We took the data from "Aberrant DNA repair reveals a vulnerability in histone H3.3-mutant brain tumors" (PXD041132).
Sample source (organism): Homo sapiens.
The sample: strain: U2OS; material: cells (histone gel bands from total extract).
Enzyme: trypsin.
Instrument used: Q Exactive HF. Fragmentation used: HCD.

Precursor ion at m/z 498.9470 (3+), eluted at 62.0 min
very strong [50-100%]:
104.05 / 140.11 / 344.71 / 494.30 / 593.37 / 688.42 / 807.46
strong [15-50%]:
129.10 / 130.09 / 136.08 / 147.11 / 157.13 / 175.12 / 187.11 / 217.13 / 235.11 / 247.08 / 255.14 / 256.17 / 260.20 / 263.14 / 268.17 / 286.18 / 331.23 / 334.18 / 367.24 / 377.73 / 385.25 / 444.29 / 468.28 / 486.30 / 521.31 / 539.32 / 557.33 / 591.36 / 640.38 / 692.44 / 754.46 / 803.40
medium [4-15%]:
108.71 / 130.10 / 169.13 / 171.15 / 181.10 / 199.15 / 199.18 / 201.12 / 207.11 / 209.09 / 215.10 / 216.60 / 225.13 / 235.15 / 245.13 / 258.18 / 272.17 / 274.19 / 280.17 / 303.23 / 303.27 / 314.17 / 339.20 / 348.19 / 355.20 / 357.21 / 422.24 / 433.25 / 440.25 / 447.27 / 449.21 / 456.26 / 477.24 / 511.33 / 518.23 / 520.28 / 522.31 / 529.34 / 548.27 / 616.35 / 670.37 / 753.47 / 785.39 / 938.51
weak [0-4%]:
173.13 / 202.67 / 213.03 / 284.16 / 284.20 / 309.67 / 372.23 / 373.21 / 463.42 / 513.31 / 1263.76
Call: K[+56.0262]TVTAMDVVYALK
Reliability: 65%
Also possible: [+56.0262]-KTVTAMDVVYALK (confidence 25%)
Protein match: Histone H4 (H4C1, P62805) | Observed mass: 1493.819 Da
Interpreted peaks (top candidate): 593.37 is y_5; 494.30 is y_4; 104.05 is imm. M; 807.46 is y_7; 334.18 is int(VYA); 557.33 is b_5; 331.23 is y_3; 260.20 is y_2; 539.32 is b_5-H2O; 187.11 is int(DV-CO); 692.44 is y_6; 147.11 is y_1; 803.40 is b_7; 286.18 is b_2; 129.10 is y_1-H2O; 367.24 is b_3-H2O; 385.25 is b_3; 468.28 is b_4-H2O; 157.13 is a_1; 263.14 is int(VY); 136.08 is imm. Y; 235.11 is int(YA); 268.17 is b_2-H2O; 247.08 is int(MD); 130.09 is y_1-NH3; 486.30 is b_4; 314.17 is int(DVV); 235.15 is int(VY-CO); 670.37 is b_6-H2O; 215.10 is int(DV); 171.15 is int(VV-CO); 201.12 is int(TV); 938.51 is y_8; 433.25 is int(VVYA); 258.18 is a_2; 477.24 is int(DVVY); 529.34 is a_5; 785.39 is b_7-H2O; 207.11 is int(YA-CO); 199.15 is int(VV); 348.19 is int(YAL); 373.21 is int(TVTA); 173.13 is int(TV-CO)